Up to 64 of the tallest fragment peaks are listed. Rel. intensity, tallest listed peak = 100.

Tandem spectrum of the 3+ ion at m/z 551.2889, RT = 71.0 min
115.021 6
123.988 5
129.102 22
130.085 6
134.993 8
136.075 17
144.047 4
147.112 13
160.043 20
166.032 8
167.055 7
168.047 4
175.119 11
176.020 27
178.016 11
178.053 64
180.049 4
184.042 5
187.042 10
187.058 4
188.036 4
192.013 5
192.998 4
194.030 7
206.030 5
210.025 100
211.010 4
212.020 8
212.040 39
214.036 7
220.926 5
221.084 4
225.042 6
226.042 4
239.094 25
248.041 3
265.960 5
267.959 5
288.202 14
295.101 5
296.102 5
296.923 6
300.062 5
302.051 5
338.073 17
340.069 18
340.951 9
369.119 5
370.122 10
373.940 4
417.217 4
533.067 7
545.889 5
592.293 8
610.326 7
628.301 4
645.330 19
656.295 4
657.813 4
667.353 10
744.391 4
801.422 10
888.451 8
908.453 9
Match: QRPIDGPSGVNQDLR
Estimated confidence: very likely, 90%
Modified residues: none; Molecular formula: C68H114N24O24; Theoretical neutral mass: 1650.8438 Da; Error: +0.7 ppm; Matched intensity: 14%; Protein match: Protein HIGH CHLOROPHYLL FLUORESCENCE PHENOTYPE 173, chloroplastic (LOC107798218, A0A1S4AJS7); Observed mass: 1650.845 Da; Order taken from the database: Q1-D5, N11-D13
Peak identities:
115.021 6 ?
123.988 5 ?
129.102 22 ?
130.085 6 ?
134.993 8 ?
136.075 17 ?
144.047 4 ?
147.112 13 ?
160.043 20 ?
166.032 8 ?
167.055 7 ?
168.047 4 ?
175.119 11 y1
176.020 27 ?
178.016 11 ?
178.053 64 ?
180.049 4 ?
184.042 5 ?
187.042 10 ?
187.058 4 ?
188.036 4 ?
192.013 5 ?
192.998 4 ?
194.030 7 ?
206.030 5 ?
210.025 100 ?
211.010 4 ?
212.020 8 ?
212.040 39 ?
214.036 7 ?
220.926 5 ?
221.084 4 ?
225.042 6 ?
226.042 4 ?
239.094 25 ?
248.041 3 ?
265.960 5 ?
267.959 5 ?
288.202 14 y2
295.101 5 ?
296.102 5 ?
296.923 6 ?
300.062 5 ?
302.051 5 ?
338.073 17 ?
340.069 18 ?
340.951 9 ?
369.119 5 ?
370.122 10 ?
373.940 4 ?
417.217 4 b8-H2O++
533.067 7 ?
545.889 5 ?
592.293 8 ?
610.326 7 b5
628.301 4 y5-NH3
645.330 19 y5
656.295 4 ?
657.813 4 ?
667.353 10 b6
744.391 4 y6
801.422 10 y7
888.451 8 y8
908.453 9 b9

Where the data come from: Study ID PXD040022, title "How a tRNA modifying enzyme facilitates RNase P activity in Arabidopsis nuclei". Taxon: Nicotiana benthamiana. Sample details: material: leaves; extract: immunoprecipitation. The digestion used trypsin. MS used: Q Exactive.